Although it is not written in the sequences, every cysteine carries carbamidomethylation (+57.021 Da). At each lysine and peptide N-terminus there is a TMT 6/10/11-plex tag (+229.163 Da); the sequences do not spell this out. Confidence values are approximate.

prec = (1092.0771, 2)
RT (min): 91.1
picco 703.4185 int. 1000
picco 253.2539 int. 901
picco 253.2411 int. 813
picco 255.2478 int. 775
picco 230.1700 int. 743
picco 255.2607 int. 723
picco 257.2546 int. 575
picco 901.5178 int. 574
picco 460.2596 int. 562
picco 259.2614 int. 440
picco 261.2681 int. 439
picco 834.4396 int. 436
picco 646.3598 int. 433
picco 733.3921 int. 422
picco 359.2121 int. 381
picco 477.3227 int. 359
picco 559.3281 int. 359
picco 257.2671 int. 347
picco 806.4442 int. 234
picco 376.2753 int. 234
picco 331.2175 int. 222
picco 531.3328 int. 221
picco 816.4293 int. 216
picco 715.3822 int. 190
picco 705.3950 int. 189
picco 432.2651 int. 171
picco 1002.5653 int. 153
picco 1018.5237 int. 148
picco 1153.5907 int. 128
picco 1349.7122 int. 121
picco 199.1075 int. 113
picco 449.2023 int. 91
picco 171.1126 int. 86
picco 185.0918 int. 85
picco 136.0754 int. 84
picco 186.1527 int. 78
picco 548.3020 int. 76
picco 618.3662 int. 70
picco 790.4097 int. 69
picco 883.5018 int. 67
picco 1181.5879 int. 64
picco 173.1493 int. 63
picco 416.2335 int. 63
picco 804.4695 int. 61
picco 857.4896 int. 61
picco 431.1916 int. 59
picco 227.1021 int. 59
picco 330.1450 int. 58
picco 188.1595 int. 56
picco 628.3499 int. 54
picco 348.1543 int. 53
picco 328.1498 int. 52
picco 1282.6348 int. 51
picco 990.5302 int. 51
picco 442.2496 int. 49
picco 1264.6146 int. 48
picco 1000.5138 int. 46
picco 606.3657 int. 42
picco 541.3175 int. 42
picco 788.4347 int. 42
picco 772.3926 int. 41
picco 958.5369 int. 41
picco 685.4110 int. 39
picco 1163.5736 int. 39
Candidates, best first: {"ETVSSTPSYTPTPETK": "very strong"}
Modifications: only the fixed ones | Calculated monoisotopic mass: 2182.1411 Da | Precursor error: -0.7 ppm | Matched intensity: 61% | Cleavages seen: 14 of 15 | Source protein: Vesicle-associated membrane protein-associated protein A (MGAL_10B083913, A0A8B6H3D0) | Protein's organism: Mytilus galloprovincialis | Observed mass: 2182.140 Da
Explained peaks: immonium Y 136.0754; internal TP-CO 171.1126; internal PS 185.0918; internal TP 199.1075; internal PE 227.1021; intact tag 230.1700; internal TPE 328.1498; internal PSY-H2O 330.1450; a1 331.2175; internal PSY 348.1543; b1 359.2121; y1 376.2753; a2 432.2651; b2-H2O 442.2496; internal TPSY 449.2023; b2 460.2596; y2 477.3227; a3 531.3328; b3-H2O 541.3175; b3 559.3281; y3 606.3657; a4 618.3662; b4-H2O 628.3499; b4 646.3598; y4-H2O 685.4110; y4 703.4185; a5 705.3950; b5-H2O 715.3822; b5 733.3921; y5 804.4695; a6 806.4442; b6-H2O 816.4293; b6 834.4396; y6-H2O 883.5018; y6 901.5178; a8 990.5302; b8-H2O 1000.5138; y7 1002.5653; b8 1018.5237; a9 1153.5907; b9-H2O 1163.5736; b9 1181.5879; b10-H2O 1264.6146; b10 1282.6348; y10 1349.7122

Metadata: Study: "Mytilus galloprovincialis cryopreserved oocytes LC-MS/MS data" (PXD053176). The specimen is from Mytilus galloprovincialis. Experimental condition: material: oocytes; multiplexed conditions: seawater control, DMSO 1.5 M, ethylene glycol 1.5 M, each cryoprotectant with flash freezing or monitored slow freezing; fraction: 3. Digestion of the proteins employed trypsin. Measured on LTQ Orbitrap Elite.